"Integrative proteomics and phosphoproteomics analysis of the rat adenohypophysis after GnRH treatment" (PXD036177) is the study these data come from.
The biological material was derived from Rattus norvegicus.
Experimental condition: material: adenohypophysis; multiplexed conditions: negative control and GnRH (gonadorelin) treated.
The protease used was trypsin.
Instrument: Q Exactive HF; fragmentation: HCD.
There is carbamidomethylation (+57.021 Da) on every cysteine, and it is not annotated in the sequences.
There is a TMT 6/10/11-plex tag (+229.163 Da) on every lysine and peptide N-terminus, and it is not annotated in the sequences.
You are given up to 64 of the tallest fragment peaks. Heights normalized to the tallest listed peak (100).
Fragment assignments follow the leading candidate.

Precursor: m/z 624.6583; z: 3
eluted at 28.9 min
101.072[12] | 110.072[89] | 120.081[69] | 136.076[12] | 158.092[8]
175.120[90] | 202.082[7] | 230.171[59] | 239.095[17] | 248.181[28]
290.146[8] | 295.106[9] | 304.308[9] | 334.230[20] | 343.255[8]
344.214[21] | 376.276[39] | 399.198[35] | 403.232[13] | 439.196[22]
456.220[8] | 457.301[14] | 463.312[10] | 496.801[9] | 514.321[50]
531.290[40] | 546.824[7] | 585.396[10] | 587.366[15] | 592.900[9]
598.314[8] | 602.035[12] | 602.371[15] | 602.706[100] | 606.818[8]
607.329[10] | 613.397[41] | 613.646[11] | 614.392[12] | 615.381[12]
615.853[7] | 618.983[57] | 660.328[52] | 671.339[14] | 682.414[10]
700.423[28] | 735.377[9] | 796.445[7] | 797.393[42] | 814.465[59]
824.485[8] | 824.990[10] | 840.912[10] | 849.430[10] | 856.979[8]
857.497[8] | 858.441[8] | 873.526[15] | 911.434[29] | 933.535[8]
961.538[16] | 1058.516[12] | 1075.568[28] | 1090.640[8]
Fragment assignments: 175.12 [y1], 290.15 [y2], 403.23 [y3], 531.29 [y4], 660.33 [y5], 797.39 [y6], 399.20 [y6^2], 911.43 [y7], 456.22 [y7^2], 1058.52 [y8], 344.21 [b1], 457.30 [b2], 514.32 [b3], 613.40 [b4], 700.42 [b5], 814.47 [b6], 961.54 [b7], 1075.57 [b8], 606.82 [b9^2], 671.34 [b10^2], 735.38 [b11^2], 849.43 [b13^2], 158.09 [y1-NH3], 682.41 [b5-H2O], 796.45 [b6-H2O], 598.31 [b9-NH3^2], 840.91 [b13-NH3^2], 585.40 [a4], 933.54 [a7], 618.98 [precursor-NH3^3], 202.08 [int SN], 101.07 [Imm-Q], 110.07 [Imm-H], 120.08 [Imm-F], 230.17 [whole tag]
Hits: {"NIGVSNFNHEQLDR": 0.99}
PTMs: only the fixed ones
Error: +2.2 ppm
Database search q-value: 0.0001
Neutral mass: 1870.953 Da
Residues whose order the peaks leave open: none